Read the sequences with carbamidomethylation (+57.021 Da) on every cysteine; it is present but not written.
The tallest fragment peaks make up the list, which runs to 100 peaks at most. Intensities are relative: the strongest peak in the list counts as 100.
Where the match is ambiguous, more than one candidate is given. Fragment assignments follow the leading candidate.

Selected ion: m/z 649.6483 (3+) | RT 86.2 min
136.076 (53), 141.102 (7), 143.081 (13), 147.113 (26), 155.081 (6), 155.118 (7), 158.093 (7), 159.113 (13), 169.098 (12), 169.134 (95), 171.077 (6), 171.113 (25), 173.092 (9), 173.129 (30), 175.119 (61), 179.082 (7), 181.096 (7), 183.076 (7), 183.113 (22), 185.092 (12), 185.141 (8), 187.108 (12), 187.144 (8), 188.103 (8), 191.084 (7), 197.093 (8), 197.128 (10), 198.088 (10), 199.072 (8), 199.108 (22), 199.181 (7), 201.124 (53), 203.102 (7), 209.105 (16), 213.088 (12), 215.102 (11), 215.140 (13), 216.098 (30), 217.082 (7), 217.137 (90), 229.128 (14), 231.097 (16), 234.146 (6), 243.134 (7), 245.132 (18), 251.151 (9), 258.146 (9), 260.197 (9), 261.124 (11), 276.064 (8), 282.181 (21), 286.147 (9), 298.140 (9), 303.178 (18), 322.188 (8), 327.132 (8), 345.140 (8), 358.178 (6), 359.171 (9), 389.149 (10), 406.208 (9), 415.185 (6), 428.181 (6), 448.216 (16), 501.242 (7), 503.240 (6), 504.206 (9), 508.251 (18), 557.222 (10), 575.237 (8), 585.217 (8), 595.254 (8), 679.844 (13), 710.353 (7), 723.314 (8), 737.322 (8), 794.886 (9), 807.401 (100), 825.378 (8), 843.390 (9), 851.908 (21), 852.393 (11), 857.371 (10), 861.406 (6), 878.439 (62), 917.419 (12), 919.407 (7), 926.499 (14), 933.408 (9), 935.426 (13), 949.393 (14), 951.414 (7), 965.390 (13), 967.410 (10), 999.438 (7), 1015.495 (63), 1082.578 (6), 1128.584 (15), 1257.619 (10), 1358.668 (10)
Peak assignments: imm. Y at 136.076, AP-CO internal at 141.102, y1-NH3+ at 158.093, VS-CO internal at 159.113, AP internal at 169.098, y1+ at 175.119, y3++ at 181.096, VS internal at 187.108, TE-CO internal at 203.102, HA internal at 209.105, TE-H2O internal at 213.088, EI-CO internal at 215.140, y4-NH3++ at 216.098, a2+ at 217.137, TE internal at 231.097, EI internal at 243.134, b2+ at 245.132, IH internal at 251.151, PY internal at 261.124, y2-H2O+ at 286.147, IHA internal at 322.188, NTE-H2O internal at 327.132, NTE internal at 345.140, b3+ at 359.171, y4+ at 448.216, y9++ at 508.251, y12++ at 679.844, y6+ at 710.353, y14++ at 794.886, y7+ at 807.401, y15-NH3++ at 843.390, y15++ at 851.908, y8-NH3+ at 861.406, y8+ at 878.439, y16++ at 917.419, y9+ at 1015.495, y10+ at 1128.584, y11+ at 1257.619, y12+ at 1358.668
Potential peptides:
1. IMNTETEIHAPYVSGER, 99%
Modified residues: none | Chemical formula: C83H131N23O29S | Theoretical neutral mass: 1945.9204 Da | Mass error: +1.4 ppm | Backbone bonds with an ion: 13 of 16 | Species: Caenorhabditis elegans | Order not shown by the fragments: T4-E5, Y12-V13, G15-E16

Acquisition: The study covers Caenorhabditis elegans and Homo sapiens. Enzyme: trypsin. Note that the data were acquired on Q Exactive HF with HCD fragmentation.